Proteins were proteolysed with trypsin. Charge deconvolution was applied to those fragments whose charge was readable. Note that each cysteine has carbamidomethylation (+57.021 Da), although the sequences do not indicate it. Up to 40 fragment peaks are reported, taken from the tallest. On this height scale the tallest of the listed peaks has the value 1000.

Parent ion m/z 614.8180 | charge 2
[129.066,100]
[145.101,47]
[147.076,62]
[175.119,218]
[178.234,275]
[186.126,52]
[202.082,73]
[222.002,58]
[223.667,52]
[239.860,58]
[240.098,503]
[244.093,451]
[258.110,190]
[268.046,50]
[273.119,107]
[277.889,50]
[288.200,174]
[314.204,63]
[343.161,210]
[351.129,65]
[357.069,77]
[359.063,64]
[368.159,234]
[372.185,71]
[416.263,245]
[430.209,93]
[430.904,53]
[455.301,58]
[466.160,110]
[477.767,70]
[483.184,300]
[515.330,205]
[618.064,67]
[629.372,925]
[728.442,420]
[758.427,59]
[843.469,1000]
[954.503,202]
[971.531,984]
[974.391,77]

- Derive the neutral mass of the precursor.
  The m/z less the proton mass (1.00728), all multiplied by 2, is 1227.621 Da.

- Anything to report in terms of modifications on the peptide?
  No modification to report.

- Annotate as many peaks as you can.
  y1 +R = 175.12; y2 +L = 288.20; y3 +Q = 416.26; y4 +V = 515.33; y5 +N = 629.37; y6 +V = 728.44; y7 +D = 843.47; y8 +Q = 971.53; b2 +EQ = 258.11; y8-17 = 954.50; b2-18 = 240.10; b3-18 = 368.16; b4-18 = 483.18; internal QD = 244.09; internal QDV = 343.16

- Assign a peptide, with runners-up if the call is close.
  EQQDVNVQLR (secure, 99%)

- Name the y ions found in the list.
  y1, y2, y3, y4, y5, y6, y7 and y8.